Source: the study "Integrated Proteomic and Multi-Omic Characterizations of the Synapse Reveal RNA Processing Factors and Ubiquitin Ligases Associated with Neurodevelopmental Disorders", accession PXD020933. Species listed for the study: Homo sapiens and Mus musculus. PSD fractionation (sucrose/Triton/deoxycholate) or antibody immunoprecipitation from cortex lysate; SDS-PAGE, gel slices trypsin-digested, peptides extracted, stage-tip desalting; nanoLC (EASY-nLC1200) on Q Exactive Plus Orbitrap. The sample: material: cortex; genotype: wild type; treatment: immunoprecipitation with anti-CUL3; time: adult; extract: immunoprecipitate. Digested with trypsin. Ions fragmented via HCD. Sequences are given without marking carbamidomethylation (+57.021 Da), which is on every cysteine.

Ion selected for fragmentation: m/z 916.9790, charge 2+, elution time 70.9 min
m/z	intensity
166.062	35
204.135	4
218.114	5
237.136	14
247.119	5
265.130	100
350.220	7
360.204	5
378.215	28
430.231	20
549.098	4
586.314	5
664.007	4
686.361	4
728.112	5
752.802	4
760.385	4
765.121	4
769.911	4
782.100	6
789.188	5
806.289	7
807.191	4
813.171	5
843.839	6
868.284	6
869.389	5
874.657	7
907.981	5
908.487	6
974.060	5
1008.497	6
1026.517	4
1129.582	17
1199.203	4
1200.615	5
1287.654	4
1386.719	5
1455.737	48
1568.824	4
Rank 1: [+27.9949]-HVLPASAPDVTSSLPEGK - 40%; else something else - 60%
Neutral mass: 1831.943 Da
Peak assignments: 204.135 = y2 +GK | 430.231 = y4 +PE | 1129.582 = y11 | 1200.615 = y12 +A | 1287.654 = y13 +S | 1455.737 = y15 +PA | 1568.824 = y16 +L | 166.062 = b1 +[+27.9949]-H | 265.130 = b2 +V | 378.215 = b3 +L | 247.119 = b2-H2O | 360.204 = b3-H2O | 686.361 = b7-H2O | 237.136 = a2 | 350.220 = a3